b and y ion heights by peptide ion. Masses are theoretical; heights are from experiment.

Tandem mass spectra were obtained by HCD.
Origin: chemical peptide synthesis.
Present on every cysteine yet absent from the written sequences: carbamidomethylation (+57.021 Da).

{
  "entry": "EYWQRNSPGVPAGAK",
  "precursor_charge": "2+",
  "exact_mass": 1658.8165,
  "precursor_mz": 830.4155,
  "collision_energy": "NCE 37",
  "ms2": [[443.2613, 100, "y5+"], [1217.5698, 44, "b10+"], [275.1714, 42, "y3+"], [1118.5013, 36, "b9+"], [147.1128, 26, "y1+"], [346.2085, 22, "y4+"], [218.1499, 15, "y2+"], [964.4272, 11, "b7+"], [763.3522, 7, "b5+"], [696.4039, 6, "y8+"], [877.3951, 6, "b6+"], [897.4789, 6, "y10+"], [1442.6812, 5, "b13+"], [293.1132, 4, "b2+"], [1367.7179, 4, "y13+"], [684.3625, 3, "y13++"], [1053.5800, 3, "y11+"], [1181.6385, 3, "y12+"], [1385.6597, 3, "b12+"], [542.3297, 2, "y6+"], [479.1925, 1, "b3+"], [482.7172, 1, "b7++"], [607.2511, 1, "b4+"], [765.8942, 1, "y14++"], [1513.7183, 1, "b14+"]]
}

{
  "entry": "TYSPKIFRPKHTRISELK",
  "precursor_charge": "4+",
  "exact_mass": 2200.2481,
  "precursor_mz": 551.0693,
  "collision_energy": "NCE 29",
  "ms2": [[646.3863, 100, "y16+++"], [617.3756, 41, "y15+++"], [648.0268, 19, "b16+++"], [260.1969, 16, "y2+"], [265.1183, 13, "b2+"], [147.1128, 9, "y1+"], [700.7407, 9, "y17+++"], [685.7214, 8, "b17+++"], [542.3264, 6, "y13+++"], [585.0247, 5, "y14+++"], [352.1503, 4, "b3+"], [812.9859, 4, "y13++"], [756.4439, 3, "y12++"], [877.0334, 3, "y14++"], [497.2794, 1, "b8++"], [604.8591, 1, "y10++"]]
}

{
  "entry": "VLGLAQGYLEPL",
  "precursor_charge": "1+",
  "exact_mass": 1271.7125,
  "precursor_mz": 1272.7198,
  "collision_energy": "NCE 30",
  "ms2": [[802.4457, 100, "b8+"], [229.1547, 83, "y2+"], [270.1812, 67, "b3+"], [582.3610, 58, "b6+"], [639.3824, 57, "b7+"], [915.5298, 56, "b9+"], [454.3024, 43, "b5+"], [383.2653, 36, "b4+"], [1044.5724, 35, "b10+"], [213.1598, 15, "b2+"], [132.1019, 8, "y1+"]]
}

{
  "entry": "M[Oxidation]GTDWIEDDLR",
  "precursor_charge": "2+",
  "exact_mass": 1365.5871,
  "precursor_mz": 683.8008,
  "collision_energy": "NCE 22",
  "ms2": [[647.2995, 100, "y5+"], [760.3835, 88, "y6+"], [288.2030, 56, "y2+"], [946.4629, 53, "y7+"], [421.1388, 45, "b4+"], [1061.4899, 44, "y8+"], [205.0641, 42, "b2+"], [607.2181, 31, "b5+"], [1079.3986, 30, "b9+"], [518.2569, 29, "y4+"], [720.3021, 24, "b6+"], [1162.5375, 20, "y9+"], [306.1118, 18, "b3+"], [403.2299, 13, "y3+"], [175.1190, 11, "y1+"], [1219.5590, 11, "y10+"], [849.3447, 6, "b7+"], [1192.4827, 5, "b10+"], [581.7724, 4, "y9++"]]
}

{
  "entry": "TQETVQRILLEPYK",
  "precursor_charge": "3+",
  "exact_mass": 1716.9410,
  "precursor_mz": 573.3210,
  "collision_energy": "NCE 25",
  "ms2": [[744.9247, 100, "y12++"], [230.1135, 21, "b2+"], [680.4034, 20, "y11++"], [808.9540, 7, "y13++"], [407.2289, 6, "y3+"], [629.8795, 6, "y10++"], [359.1561, 4, "b3+"], [580.3453, 4, "y9++"], [649.3555, 4, "y5+"], [762.4396, 3, "y6+"], [147.1128, 2, "y1+"], [422.2196, 2, "b7++"], [478.7616, 2, "b8++"], [516.3160, 2, "y8++"], [536.2715, 2, "y4+"], [535.3036, 1, "b9++"]]
}

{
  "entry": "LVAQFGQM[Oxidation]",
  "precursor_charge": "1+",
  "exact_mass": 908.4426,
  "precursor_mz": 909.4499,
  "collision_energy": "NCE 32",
  "ms2": [[498.2017, 100, "y4+"], [213.1598, 52, "b2+"], [166.0532, 45, "y1+"], [351.1333, 45, "y3+"], [294.1118, 38, "y2+"], [412.2554, 30, "b4+"], [284.1969, 19, "b3+"], [559.3239, 19, "b5+"], [697.2974, 15, "y6+"], [626.2603, 11, "y5+"], [744.4039, 5, "b7+"]]
}

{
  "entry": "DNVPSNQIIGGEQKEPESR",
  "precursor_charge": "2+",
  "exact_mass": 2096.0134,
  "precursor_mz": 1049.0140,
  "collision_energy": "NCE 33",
  "ms2": [[884.9448, 100, "y16++"], [488.2463, 89, "y4+"], [1116.5280, 77, "y10+"], [230.0771, 75, "b2+"], [1229.6121, 49, "y11+"], [262.1510, 25, "y2+"], [617.2889, 21, "y5+"], [1059.5065, 17, "y9+"], [1342.6962, 16, "y12+"], [873.4424, 15, "y7+"], [329.1456, 12, "b3+"], [745.3839, 12, "y6+"], [755.3318, 10, "b7+"], [175.1190, 9, "y1+"], [792.9025, 8, "y14++"], [868.4159, 7, "b8+"], [934.4791, 7, "y17++"], [1002.4850, 6, "y8+"], [836.4185, 5, "y15++"], [991.5005, 4, "y18++"], [391.1936, 3, "y3+"], [426.1983, 3, "b4+"], [735.8810, 3, "y13++"], [558.7676, 2, "y10++"], [615.3097, 2, "y11++"], [627.2733, 2, "b6+"], [671.8517, 2, "y12++"], [981.5000, 2, "b9+"], [1470.7546, 2, "y13+"]]
}

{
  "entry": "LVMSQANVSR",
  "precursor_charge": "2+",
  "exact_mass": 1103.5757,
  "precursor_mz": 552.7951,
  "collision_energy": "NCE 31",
  "ms2": [[892.4305, 100, "y8+"], [761.3900, 56, "y7+"], [213.1598, 38, "b2+"], [546.2994, 22, "y5+"], [674.3580, 15, "y6+"], [475.2623, 9, "y4+"], [991.4990, 7, "y9+"], [262.1510, 6, "y2+"], [446.7189, 4, "y8++"], [744.3709, 4, "b7+"], [175.1190, 3, "y1+"], [337.6826, 2, "y6++"], [344.2002, 2, "b3+"], [361.2194, 2, "y3+"], [381.1987, 2, "y7++"]]
}

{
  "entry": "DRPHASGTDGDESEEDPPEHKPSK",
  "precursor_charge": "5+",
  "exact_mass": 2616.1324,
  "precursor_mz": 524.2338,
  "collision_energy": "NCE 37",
  "ms2": [[460.2534, 100, "y8++"], [555.2339, 58, "b11++"], [469.2097, 30, "b9++"], [497.7205, 24, "b10++"], [506.2470, 22, "b4+"], [331.1976, 21, "y3+"], [919.4996, 19, "y8+"], [822.4468, 18, "y7+"], [577.2841, 15, "b5+"], [272.1353, 11, "b2+"], [253.6271, 9, "b4++"], [361.1725, 9, "b7++"], [619.7552, 9, "b12++"], [289.1457, 7, "b5++"], [459.2926, 7, "y4+"], [596.3515, 7, "y5+"], [664.3162, 7, "b6+"], [332.6617, 6, "b6++"], [147.1128, 5, "y1+"], [234.1448, 5, "y2+"], [721.3376, 5, "b7+"], [1109.4607, 5, "b11+"], [690.3255, 4, "y12++"], [725.3940, 4, "y6+"], [937.4122, 4, "b9+"], [582.2882, 3, "y10++"], [517.7669, 2, "y9++"], [646.8095, 2, "y11++"], [663.2712, 2, "b13++"], [994.4337, 2, "b10+"], [298.6794, 1, "y5++"], [307.1714, 1, "y8+++"]]
}

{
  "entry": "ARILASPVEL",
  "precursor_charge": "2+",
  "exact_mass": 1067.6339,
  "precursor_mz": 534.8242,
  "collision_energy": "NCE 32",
  "ms2": [[612.3828, 100, "b6+"], [808.5040, 99, "b8+"], [937.5466, 43, "b9+"], [132.1019, 27, "y1+"], [355.2214, 25, "b7++"], [525.3508, 17, "b5+"], [261.1445, 10, "y2+"], [457.2657, 9, "y4+"], [341.2296, 7, "b3+"], [454.3136, 7, "b4+"], [306.6950, 5, "b6++"], [709.4355, 4, "b7+"], [228.1455, 3, "b2+"], [404.7556, 2, "b8++"], [544.2977, 2, "y5+"]]
}